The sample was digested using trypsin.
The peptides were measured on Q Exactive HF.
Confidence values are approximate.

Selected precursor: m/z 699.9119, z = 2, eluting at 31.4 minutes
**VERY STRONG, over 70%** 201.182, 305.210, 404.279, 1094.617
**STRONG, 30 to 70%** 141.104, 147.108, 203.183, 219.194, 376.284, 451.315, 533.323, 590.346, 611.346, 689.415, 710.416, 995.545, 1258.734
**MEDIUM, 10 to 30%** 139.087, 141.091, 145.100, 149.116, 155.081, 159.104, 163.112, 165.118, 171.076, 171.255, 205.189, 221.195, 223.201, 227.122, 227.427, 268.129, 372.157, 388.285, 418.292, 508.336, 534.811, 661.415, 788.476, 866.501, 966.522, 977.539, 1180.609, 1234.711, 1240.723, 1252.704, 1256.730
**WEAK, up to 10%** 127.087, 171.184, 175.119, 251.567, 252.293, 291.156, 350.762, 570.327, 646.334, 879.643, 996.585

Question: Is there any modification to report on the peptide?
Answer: Yes, this peptide has an iTRAQ 8-plex tag on the N-terminus, carbamidomethylation on C6 and an iTRAQ 8-plex tag on K7.

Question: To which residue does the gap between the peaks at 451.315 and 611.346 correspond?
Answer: Observed difference: 160.031. Matching residue: cysteine (C) with carbamidomethylation. Residue mass: 160.031.

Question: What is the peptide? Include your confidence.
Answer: [+304.2054]-VEGVVC[+57.0215]K[+304.2054]
Certainty: secure

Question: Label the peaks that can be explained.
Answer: {"b(1)": 404.279, "tag ion": 305.210, "b(3)": 590.346, "y(2)": 611.346, "b(4)": 689.415, "y(3)": 710.416, "a(1)": 376.284, "y(1)": 451.315, "y(6)": 995.545, "b(2)": 533.323, "a(4)": 661.415, "y(5)": 866.501, "b(5)": 788.476, "y(6)-H2O": 977.539}

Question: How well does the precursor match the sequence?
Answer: theoretical_mz=699.9154; error=-5.0 ppm.

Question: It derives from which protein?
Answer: Retinol binding protein 1 (CRBP1, A0A075VRE8), residues 122 to 128.